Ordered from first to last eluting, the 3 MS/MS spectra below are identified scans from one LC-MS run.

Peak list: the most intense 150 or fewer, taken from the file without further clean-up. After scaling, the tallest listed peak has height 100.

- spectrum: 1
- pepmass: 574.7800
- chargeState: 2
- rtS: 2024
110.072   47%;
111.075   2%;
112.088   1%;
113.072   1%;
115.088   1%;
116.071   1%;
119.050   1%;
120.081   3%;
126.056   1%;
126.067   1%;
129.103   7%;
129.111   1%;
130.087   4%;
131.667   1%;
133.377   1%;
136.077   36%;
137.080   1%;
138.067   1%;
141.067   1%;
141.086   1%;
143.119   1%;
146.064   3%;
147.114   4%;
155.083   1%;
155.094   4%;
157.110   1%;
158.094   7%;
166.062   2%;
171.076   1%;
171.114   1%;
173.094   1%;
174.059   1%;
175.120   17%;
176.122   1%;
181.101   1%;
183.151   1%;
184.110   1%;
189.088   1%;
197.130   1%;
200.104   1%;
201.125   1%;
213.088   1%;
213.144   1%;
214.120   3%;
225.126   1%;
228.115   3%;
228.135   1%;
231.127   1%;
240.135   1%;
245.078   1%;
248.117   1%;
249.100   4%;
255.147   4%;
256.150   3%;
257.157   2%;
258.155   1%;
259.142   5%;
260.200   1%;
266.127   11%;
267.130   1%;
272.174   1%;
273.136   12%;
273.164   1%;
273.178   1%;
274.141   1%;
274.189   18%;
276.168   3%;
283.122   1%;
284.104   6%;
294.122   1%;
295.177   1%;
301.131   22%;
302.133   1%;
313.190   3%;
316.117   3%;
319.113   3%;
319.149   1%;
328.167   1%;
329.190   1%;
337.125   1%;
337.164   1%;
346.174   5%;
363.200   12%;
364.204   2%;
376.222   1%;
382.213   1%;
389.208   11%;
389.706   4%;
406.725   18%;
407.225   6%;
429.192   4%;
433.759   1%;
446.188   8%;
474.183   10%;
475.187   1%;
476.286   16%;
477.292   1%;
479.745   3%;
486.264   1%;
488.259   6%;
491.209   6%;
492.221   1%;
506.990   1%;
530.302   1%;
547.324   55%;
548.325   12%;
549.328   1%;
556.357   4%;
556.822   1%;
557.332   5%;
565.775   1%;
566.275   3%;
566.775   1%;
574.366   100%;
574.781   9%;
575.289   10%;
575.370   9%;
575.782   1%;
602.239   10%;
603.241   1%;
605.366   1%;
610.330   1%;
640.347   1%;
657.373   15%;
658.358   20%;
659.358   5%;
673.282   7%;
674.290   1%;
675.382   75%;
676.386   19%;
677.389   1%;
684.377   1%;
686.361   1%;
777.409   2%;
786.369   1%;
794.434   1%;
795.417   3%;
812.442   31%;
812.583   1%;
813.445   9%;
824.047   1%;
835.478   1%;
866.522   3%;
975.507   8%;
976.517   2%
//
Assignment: (ac)-MYHQALSTR
Confidence: 99%
Identified fragments: Imm-H (110.072), Imm-H isotope (111.075), Imm-R-NH3 (112.088), Imm-Y (136.077), Imm-Y isotope (137.080), a1+ (146.064), y1-H2O+ (157.110), y1-NH3+ (158.094), internal-ST-H2O (171.076), b1+ (174.059), y1+ (175.120), y1+ isotope (176.122), internal-ST (189.088), internal-QA (200.104), internal-LS (201.125), y2-H2O+ (258.155), y2-NH3+ (259.142), internal-HQ (266.127), internal-HQ isotope (267.130), internal-YH-CO (273.136), internal-YH-CO isotope (274.141), y2+ (276.168), internal-YH (301.131), internal-YH isotope (302.133), internal-QAL (313.190), b2-H2O+ (319.113), y6-H2O++ (329.190), b2+ (337.125), internal-HQA (337.164), y3-NH3+ (346.174), y3+ (363.200), y3+ isotope (364.204), y7++ (406.725), y7++ isotope (407.225), internal-YHQ (429.192), a3+ (446.188), b3+ (474.183), b3+ isotope (475.187), y4+ (476.286), y4+ isotope (477.292), y8-NH3++ (479.745), y8++ (488.259), y5-NH3+ (530.302), y5+ (547.324), y5+ isotope (548.325), y5+ 2nd isotope (549.328), parent-H2O++ (565.775), parent-NH3++ (566.275), parent-NH3++ isotope (566.775), parent++ (574.781), b4+ (602.239), b4+ isotope (603.241), y6-H2O+ (657.373), y6-NH3+ (658.358), y6-NH3+ isotope (659.358), b5+ (673.282), b5+ isotope (674.290), y6+ (675.382), y6+ isotope (676.386), y6+ 2nd isotope (677.389), b6+ (786.369), y7-H2O+ (794.434), y7-NH3+ (795.417), y7+ (812.442), y7+ isotope (813.445), y8+ (975.507), y8+ isotope (976.517)

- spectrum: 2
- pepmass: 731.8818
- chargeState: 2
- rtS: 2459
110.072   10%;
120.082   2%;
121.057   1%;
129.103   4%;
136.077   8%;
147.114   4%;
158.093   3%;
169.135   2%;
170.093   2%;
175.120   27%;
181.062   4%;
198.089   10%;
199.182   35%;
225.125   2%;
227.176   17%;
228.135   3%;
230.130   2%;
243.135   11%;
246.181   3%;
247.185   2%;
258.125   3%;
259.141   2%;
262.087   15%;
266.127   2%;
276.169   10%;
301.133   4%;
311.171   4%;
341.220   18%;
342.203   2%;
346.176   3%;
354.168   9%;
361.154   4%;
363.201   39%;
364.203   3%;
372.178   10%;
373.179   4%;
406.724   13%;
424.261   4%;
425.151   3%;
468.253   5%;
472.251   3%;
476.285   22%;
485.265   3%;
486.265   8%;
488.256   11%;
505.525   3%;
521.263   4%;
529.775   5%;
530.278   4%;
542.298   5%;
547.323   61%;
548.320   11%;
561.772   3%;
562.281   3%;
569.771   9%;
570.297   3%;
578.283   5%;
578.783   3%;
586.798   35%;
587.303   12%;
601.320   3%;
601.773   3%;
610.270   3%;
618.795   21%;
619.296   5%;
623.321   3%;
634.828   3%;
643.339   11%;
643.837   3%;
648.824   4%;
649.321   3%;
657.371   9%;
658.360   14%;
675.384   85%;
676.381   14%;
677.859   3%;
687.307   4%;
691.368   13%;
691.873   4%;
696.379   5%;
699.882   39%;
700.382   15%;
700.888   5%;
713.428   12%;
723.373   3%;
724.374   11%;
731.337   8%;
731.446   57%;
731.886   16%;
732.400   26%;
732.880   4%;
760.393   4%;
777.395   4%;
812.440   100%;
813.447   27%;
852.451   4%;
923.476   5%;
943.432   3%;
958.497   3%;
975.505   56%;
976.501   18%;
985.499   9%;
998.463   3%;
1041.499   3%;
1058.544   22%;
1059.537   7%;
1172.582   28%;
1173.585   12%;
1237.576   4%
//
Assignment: LLNM(ox)YHQALSTR
Confidence: 99%
Identified fragments: Imm-H (110.072), Imm-Y (136.077), y1-NH3+ (158.093), y1+ (175.120), a2+ (199.182), b2+ (227.176), internal-LN (228.135), y2-NH3+ (259.141), internal-NM(ox) (262.087), internal-HQ (266.127), y2+ (276.169), internal-YH (301.133), b3+ (341.220), y3-NH3+ (346.176), y3+ (363.201), y3+ isotope (364.203), y7++ (406.724), b4-CH4SO+ (424.261), internal-NM(ox)Y (425.151), y4+ (476.285), b4+ (488.256), y9-CH4SO++ (529.775), y9-CH4SO++ isotope (530.278), y5+ (547.323), y9++ (561.772), y10-CH4SO++ (586.798), y10-CH4SO++ isotope (587.303), y10++ (618.795), y10++ isotope (619.296), y6-H2O+ (657.371), y6-NH3+ (658.360), y6+ (675.384), y6+ isotope (676.381), parent-CH4SO++ (699.882), parent-CH4SO++ isotope (700.382), parent-CH4SO++ 2nd isotope (700.888), parent-NH3++ (723.373), parent++ (731.886), y7+ (812.440), y7+ isotope (813.447), b8-CH4SO+ (923.476), y8+ (975.505), y8+ isotope (976.501), y9-CH4SO+ (1058.544), y10-CH4SO+ (1172.582), y10-CH4SO+ isotope (1173.585)

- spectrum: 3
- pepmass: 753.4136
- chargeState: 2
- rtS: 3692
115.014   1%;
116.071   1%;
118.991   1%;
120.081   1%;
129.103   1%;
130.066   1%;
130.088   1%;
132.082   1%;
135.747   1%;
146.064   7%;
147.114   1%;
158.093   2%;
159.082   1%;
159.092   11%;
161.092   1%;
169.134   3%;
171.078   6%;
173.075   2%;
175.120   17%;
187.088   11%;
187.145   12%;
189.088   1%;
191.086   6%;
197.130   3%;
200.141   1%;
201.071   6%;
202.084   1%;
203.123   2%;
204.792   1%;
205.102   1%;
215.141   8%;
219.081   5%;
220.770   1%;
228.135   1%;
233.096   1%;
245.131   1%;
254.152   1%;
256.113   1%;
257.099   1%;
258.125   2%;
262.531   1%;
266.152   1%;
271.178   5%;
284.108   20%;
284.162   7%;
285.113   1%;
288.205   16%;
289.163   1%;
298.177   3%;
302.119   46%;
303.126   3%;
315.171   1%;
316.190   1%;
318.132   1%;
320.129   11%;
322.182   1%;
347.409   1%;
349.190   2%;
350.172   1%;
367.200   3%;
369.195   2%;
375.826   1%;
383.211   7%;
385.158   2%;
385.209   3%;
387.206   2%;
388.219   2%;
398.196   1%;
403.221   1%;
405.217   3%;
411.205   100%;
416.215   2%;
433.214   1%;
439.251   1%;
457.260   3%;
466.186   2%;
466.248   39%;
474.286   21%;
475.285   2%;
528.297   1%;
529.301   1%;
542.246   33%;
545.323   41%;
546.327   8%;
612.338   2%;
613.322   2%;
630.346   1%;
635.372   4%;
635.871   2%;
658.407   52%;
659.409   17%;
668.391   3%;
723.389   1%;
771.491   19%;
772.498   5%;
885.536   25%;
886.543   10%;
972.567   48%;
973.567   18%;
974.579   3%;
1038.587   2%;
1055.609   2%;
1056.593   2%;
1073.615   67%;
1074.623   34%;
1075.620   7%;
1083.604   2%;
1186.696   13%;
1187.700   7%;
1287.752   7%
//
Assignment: MSTLTSNIIAWLR
Confidence: 99%
Identified fragments: y1-NH3+ (158.093), Imm-W (159.092), internal-ST-CO (161.092), internal-ST-H2O (171.078), y1+ (175.120), internal-TL-CO (187.145), internal-ST (189.088), a2+ (191.086), internal-TL-H2O (197.130), internal-NI-CO (200.141), b2-H2O+ (201.071), internal-SN (202.084), internal-TL (215.141), b2+ (219.081), internal-NI (228.135), internal-AW (258.125), y2-NH3+ (271.178), y2+ (288.205), internal-TLT-H2O (298.177), b3-H2O+ (302.119), internal-SNI (315.171), internal-TLT (316.190), b3+ (320.129), internal-STLT (403.221), a4+ (405.217), internal-LTSN (416.215), b4+ (433.214), y3-NH3+ (457.260), y3+ (474.286), y3+ isotope (475.285), y4-NH3+ (528.297), y4+ (545.323), y4+ isotope (546.327), y11-H2O++ (635.372), y11-H2O++ isotope (635.871), y5+ (658.407), y5+ isotope (659.409), y6+ (771.491), y6+ isotope (772.498), y7+ (885.536), y7+ isotope (886.543), y8+ (972.567), y8+ isotope (973.567), y9-H2O+ (1055.609), y9-NH3+ (1056.593), y9+ (1073.615), y9+ isotope (1074.623), y9+ 2nd isotope (1075.620), y10+ (1186.696), y10+ isotope (1187.700), y11+ (1287.752)

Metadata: The material is from Homo sapiens. Method used for fragmentation: HCD.